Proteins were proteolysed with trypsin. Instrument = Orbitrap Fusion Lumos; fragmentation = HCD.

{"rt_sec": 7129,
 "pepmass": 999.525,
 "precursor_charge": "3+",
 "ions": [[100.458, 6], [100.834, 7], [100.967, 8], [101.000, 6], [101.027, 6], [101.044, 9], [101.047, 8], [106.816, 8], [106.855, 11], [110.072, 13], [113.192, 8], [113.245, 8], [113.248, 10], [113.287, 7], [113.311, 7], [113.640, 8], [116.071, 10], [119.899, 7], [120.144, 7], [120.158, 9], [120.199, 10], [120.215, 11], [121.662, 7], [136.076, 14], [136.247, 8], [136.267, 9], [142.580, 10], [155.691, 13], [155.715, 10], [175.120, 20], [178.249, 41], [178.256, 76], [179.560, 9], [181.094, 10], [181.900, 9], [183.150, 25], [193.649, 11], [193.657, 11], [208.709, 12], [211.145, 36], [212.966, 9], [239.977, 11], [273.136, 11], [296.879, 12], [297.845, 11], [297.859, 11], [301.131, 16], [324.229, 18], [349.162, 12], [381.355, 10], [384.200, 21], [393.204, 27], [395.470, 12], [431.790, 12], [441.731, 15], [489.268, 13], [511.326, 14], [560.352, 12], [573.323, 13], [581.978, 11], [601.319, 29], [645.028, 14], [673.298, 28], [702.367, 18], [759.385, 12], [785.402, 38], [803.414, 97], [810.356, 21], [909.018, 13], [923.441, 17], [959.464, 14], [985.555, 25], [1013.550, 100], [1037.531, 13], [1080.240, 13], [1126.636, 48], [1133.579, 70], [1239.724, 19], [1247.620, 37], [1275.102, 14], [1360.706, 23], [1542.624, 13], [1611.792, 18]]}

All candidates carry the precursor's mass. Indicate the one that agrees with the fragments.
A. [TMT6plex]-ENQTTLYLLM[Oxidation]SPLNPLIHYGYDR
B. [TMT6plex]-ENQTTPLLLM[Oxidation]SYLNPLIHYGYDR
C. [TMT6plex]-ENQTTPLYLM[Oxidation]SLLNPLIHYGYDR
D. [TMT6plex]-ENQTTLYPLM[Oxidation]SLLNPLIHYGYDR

Answer: B
Ion types: b and y; matched: 10 for A, 13 for B, 11 for C and 10 for D.

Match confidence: 99%
Fragment ions: 110.072 immonium H; 136.076 immonium Y; 175.120 y1; 183.150 PL-CO internal; 211.145 PL internal; 273.136 HY-CO internal; 301.131 HY internal; 324.229 PLL internal; 573.323 a3; 601.319 b3; 673.298 y5; 702.367 b4; 785.402 b5-H2O; 803.414 b5; 810.356 y6; 923.441 y7; 985.555 a7; 1013.550 b7; 1126.636 b8; 1133.579 y9; 1239.724 b9; 1247.620 y10; 1360.706 y11